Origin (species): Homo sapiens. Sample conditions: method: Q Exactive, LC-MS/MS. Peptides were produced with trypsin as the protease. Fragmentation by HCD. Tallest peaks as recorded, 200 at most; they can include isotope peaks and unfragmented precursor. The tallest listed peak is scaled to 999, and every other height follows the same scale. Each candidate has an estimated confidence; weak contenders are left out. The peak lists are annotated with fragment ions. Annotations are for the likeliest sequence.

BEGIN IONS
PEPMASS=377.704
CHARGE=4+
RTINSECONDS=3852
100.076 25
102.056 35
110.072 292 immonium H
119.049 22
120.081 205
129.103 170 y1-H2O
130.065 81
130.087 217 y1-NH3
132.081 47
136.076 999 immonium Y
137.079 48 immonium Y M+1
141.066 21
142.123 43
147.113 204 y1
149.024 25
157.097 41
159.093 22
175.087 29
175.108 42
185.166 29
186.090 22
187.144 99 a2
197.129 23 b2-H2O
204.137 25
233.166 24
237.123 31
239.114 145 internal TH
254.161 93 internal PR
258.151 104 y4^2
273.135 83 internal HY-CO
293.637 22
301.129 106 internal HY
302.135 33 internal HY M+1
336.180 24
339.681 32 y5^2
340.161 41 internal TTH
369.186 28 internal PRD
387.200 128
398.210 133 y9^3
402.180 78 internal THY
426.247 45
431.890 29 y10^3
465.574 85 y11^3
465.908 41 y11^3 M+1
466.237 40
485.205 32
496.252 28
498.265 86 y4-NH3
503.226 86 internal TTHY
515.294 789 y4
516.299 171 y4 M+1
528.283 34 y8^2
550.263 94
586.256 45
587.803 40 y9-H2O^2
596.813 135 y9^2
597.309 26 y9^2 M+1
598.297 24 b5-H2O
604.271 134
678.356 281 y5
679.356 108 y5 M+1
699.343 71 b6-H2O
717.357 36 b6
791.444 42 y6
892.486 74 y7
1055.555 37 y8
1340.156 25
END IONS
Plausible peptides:
- ITTHYTIYPRDK [99%]
PTMs: none; Molecular formula: C69H106N18O20; Monoisotopic mass: 1506.7831 Da; Intensity explained: 79%; Cleavages seen: 9 of 11; Organism: Homo sapiens; Neutral mass: 1506.787 Da; Order not shown by the fragments: P9-D11